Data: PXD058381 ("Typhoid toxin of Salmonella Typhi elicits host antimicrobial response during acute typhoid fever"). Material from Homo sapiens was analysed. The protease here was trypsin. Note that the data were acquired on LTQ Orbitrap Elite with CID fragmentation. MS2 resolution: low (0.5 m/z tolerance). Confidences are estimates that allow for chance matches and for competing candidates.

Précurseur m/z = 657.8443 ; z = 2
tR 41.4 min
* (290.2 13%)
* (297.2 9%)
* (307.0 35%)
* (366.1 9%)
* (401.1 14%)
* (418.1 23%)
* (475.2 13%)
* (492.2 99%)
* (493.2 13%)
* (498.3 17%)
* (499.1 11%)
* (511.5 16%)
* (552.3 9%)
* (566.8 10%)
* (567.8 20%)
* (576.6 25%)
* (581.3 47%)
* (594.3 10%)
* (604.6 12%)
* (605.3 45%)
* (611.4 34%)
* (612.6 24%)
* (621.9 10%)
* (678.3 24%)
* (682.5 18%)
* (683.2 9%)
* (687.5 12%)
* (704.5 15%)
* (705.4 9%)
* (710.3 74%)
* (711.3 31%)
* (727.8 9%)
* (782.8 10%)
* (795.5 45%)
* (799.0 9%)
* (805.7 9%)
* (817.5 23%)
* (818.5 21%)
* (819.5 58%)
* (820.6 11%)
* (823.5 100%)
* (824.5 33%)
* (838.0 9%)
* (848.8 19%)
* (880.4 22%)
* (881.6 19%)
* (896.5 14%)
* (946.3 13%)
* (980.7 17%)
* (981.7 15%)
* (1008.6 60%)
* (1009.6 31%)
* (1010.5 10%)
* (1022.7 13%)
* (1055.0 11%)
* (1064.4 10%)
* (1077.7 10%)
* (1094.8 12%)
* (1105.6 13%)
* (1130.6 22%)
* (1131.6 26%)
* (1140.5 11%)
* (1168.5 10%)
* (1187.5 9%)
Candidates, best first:
* (fo)-RPSEIVIGQC(cam)K [high, 85%]
Chemical formula: C55H95N17O18S; Theoretical neutral mass: 1313.6762 Da; Intensity explained: 50%; Bond coverage: 8 of 10; Residues whose order the peaks leave open: P2-E4
Matched peaks:
290.2	y2-NH3
307.0	y2
475.2	y4-NH3
492.2	y4
493.2	y4 iso1
498.3	b4
594.3	b5-NH3
605.3	y5
611.4	b5
704.5	y6
705.4	y6 iso1
710.3	b6
711.3	b6 iso1
817.5	y7
823.5	b7
824.5	b7 iso1
880.4	b8
1008.6	b9
1009.6	b9 iso1
1130.6	y10
1168.5	b10